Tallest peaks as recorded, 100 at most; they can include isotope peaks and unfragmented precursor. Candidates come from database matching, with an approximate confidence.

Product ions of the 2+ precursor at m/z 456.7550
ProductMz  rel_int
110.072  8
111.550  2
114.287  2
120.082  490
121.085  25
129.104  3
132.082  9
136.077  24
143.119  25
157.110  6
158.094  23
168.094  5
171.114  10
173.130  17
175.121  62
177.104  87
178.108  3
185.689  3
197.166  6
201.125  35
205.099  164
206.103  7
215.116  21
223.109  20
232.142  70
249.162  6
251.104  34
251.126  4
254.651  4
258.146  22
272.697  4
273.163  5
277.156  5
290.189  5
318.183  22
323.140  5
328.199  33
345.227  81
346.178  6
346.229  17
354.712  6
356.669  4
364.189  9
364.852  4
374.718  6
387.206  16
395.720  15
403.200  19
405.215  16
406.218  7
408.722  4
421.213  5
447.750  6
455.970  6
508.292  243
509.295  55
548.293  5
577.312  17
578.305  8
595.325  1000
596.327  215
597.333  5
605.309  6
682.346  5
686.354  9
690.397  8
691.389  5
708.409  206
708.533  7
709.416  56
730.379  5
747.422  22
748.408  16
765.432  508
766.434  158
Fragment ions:
  595.325 y5
  765.432 y7
  120.082 immonium F
  508.292 y4
  596.327 y5 isotope
  708.409 y6
  205.099 b2
  766.434 y7 isotope
  177.104 a2
  345.227 y3
  232.142 y2
  175.121 y1
  709.416 y6 isotope
  509.295 y4 isotope
  201.125 int. IS
  251.104 int. SY
  328.199 y3-NH3
  121.085 immonium F isotope
  143.119 int. GI-CO
  136.077 immonium Y
  158.094 y1-NH3
  747.422 y7-H2O
  258.146 int. GIS
  318.183 b3
  215.116 y2-NH3
  223.109 int. SY-CO
  173.130 int. IS-CO
  346.229 y3 isotope
  577.312 y5-H2O
  748.408 y7-NH3
  405.215 b4
  387.206 b4-H2O
  171.114 int. GI
  364.189 int. ISY
  690.397 y6-H2O
  406.218 b4 isotope
  206.103 b2 isotope
  249.162 int. YL-CO
  447.750 precursor-H2O^2+
  346.178 int. ISY-H2O
  157.110 y1-H2O
  354.712 y6^2+
  597.333 y5 2nd isotope
  290.189 a3
  691.389 y6-NH3
  421.213 int. GISY
  277.156 int. YL
  254.651 y4^2+
  178.108 a2 isotope
Rank 1: FGISYLGR
Estimated confidence: high, 99%
PTMs: none
Molecular formula: C43H65N11O11
Calculated monoisotopic mass: 911.4865 Da
Explained intensity: 96%
Cleavages seen: 7 of 7
Protein: TBC1 domain family member 25 (TBC1D25, Q3MII6)
Residues: 82-89
Protein's organism: Homo sapiens
Residues the ladder does not order: none

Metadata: The sample originates from Homo sapiens. Ion dissociation was performed by HCD.